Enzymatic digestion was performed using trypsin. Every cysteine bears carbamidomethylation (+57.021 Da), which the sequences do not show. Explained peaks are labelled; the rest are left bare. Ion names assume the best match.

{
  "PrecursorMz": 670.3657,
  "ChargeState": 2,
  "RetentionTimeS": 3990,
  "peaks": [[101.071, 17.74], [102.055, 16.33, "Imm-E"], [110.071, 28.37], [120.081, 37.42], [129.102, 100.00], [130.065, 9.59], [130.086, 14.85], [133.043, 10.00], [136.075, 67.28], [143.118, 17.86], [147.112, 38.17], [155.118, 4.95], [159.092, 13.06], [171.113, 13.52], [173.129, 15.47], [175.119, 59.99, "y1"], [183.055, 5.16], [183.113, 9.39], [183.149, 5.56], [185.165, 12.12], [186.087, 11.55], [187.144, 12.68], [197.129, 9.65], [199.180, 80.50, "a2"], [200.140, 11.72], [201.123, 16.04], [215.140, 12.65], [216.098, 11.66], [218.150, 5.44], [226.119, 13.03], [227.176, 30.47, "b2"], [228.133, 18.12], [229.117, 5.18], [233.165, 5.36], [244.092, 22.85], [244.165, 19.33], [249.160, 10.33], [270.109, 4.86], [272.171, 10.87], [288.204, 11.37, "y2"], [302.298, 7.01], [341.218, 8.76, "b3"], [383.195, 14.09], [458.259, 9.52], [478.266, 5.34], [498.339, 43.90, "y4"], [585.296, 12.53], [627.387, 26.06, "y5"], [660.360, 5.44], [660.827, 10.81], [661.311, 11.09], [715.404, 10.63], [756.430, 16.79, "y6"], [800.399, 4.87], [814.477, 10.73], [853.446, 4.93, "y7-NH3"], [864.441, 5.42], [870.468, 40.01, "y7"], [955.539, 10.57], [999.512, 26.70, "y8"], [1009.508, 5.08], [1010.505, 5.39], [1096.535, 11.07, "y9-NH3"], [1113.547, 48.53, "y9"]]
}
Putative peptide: LLNENEEPIIR - 99%
Mods: none; Explained intensity: 36%; Backbone bonds with an ion: 8 of 10; Measured neutral mass: 1338.717 Da; Order not fixed by the main ion series: P8-I9